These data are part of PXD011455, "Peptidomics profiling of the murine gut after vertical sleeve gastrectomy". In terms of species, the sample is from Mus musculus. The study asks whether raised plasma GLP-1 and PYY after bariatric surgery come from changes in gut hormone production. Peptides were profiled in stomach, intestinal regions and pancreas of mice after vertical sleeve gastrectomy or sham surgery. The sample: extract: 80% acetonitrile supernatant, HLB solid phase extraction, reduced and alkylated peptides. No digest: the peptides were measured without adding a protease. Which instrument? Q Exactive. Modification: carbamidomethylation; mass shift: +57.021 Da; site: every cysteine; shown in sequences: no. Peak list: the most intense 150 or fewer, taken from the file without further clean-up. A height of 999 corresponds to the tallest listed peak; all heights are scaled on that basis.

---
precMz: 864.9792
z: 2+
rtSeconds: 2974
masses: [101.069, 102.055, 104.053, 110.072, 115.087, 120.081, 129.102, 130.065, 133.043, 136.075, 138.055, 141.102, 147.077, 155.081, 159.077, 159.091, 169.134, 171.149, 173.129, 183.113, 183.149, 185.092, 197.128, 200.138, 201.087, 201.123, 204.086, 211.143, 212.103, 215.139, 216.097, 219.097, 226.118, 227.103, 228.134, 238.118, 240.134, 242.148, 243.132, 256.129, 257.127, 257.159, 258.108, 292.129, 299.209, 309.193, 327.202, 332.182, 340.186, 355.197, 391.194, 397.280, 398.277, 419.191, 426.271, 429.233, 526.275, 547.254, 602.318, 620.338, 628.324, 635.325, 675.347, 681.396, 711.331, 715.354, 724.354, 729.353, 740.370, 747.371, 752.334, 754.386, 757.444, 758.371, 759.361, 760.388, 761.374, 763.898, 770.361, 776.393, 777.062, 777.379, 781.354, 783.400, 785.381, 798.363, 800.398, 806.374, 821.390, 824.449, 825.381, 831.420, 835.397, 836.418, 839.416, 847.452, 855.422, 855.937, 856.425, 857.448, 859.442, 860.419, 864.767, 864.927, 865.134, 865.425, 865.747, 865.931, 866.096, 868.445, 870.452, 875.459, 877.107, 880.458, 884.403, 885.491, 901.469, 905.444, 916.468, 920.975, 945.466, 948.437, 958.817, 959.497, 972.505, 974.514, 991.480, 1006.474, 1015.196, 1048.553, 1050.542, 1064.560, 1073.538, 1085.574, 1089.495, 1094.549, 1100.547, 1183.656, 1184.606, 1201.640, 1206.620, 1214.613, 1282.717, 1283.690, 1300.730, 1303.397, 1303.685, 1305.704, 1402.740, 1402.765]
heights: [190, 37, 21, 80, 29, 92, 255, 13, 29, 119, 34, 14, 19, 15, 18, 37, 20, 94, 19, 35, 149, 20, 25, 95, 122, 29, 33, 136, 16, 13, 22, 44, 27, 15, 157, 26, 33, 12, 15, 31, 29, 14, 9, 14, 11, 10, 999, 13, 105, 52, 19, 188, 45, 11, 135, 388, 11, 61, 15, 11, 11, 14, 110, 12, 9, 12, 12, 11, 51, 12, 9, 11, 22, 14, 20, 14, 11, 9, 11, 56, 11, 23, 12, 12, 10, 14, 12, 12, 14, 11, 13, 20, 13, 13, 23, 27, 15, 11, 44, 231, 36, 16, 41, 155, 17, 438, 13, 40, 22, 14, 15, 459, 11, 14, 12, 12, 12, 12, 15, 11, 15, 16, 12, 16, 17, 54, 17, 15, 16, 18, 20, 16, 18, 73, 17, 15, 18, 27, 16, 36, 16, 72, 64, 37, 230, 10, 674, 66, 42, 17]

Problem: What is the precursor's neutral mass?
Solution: With 1.00728 as the proton mass, (m/z − 1.00728) × 2 = 1727.944 Da.

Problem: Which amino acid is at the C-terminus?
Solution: Alanine, symbol A.

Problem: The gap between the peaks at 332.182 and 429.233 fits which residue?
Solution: Observed difference: 97.051. Matching residue: proline (P). Residue mass: 97.053.

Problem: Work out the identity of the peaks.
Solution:
y2	219.10
y3	332.18
y4	429.23
y7	757.44
y8	885.49
y9	1048.55
y11	1206.62
y12	1303.69
y13	1402.77
b3	327.20
b4	426.27
b7	681.40
b9	972.51
b11	1201.64
b12	1300.73
y2-H2O	201.09
b3-H2O	309.19
b11-H2O	1183.66
b11-NH3	1184.61
b12-H2O	1282.72
b12-NH3	1283.69
a2	171.15
a3	299.21
a4	398.28
int(SA)	159.08
int(VP-CO)	169.13
int(TV-CO)	173.13
int(TV-H2O)	183.11
int(PI-CO)	183.15
int(PS)	185.09
int(VP)	197.13
int(VQ-CO)	200.14
int(TV)	201.12
int(PI)	211.14
int(IE-CO)	215.14
int(VQ)	228.13
int(PSA-H2O)	238.12
int(IE)	243.13
int(PSA)	256.13
int(QK)	257.16
int(YQ)	292.13
int(PIE)	340.19
int(VPSA)	355.20
int(PSAY)	419.19
int(PSAYQK)	675.35
imm Q	101.07
imm E	102.06
imm Y	136.08

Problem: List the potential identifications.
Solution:
* VVQVPSAYQKTVPIEA (prob. 0.98)

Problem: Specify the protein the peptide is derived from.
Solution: Src substrate cortactin (Cttn, Q60598), residues 327 to 342.

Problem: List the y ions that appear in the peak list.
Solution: y2, y3, y4, y7, y8, y9, y11, y12 and y13.

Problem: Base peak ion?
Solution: Ion: b3. m/z: 327.202. Corresponds to the first 3 residues (VVQ), charge 1+.